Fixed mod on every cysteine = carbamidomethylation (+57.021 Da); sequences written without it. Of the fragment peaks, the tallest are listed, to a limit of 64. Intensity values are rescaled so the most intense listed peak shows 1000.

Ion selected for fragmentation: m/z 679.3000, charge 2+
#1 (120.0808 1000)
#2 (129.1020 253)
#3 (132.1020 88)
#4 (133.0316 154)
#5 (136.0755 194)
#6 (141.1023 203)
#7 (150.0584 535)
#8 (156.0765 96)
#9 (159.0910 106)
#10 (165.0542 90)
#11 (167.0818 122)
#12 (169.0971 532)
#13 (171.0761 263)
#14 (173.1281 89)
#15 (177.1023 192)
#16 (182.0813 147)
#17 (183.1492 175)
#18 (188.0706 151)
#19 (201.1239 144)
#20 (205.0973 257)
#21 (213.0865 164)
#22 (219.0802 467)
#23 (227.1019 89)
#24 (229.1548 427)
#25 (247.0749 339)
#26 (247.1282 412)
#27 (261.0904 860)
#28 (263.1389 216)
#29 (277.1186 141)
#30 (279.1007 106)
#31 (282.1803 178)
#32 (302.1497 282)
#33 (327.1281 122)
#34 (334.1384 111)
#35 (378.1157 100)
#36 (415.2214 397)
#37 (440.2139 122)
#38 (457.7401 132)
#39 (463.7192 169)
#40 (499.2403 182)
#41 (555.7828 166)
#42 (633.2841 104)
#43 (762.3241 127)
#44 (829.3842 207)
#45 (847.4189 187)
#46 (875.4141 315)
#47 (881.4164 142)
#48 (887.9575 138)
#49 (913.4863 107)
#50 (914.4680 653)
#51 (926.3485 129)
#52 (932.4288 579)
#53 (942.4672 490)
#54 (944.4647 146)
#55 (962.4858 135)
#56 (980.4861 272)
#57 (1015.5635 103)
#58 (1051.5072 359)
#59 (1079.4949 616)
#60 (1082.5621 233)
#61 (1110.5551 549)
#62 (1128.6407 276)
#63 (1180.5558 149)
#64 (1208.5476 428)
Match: DMMVRELGFEM (99%)
Modifications: none | Precursor mass error: -1.6 ppm | Cleavages seen: 9 of 10 | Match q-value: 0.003 | Source protein: Nucleolar protein 14 (NOP14, P78316) | Residues: 254-264
Peak labels: 150.0584 [y1+] | 279.1007 [y2+] | 881.4164 [y7+] | 980.4861 [y8+] | 247.0749 [b2+] | 378.1157 [b3+] | 633.2841 [b5+] | 762.3241 [b6+] | 875.4141 [b7+] | 932.4288 [b8+] | 1079.4949 [b9+] | 1208.5476 [b10+] | 261.0904 [y2-H2O+] | 962.4858 [y8-H2O+] | 219.0802 [a2+] | 847.4189 [a7+] | 1051.5072 [a9+] | 1180.5558 [a10+] | 334.1384 [internal GFE] | 120.0808 [imm(F)]

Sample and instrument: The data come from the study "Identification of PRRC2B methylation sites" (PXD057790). Organism: Homo sapiens. Sample conditions: strain: HEK 293T; extract: chymotrypsin digest. Proteolytic enzyme: chymotrypsin. MS/MS on Q Exactive, fragmentation by HCD.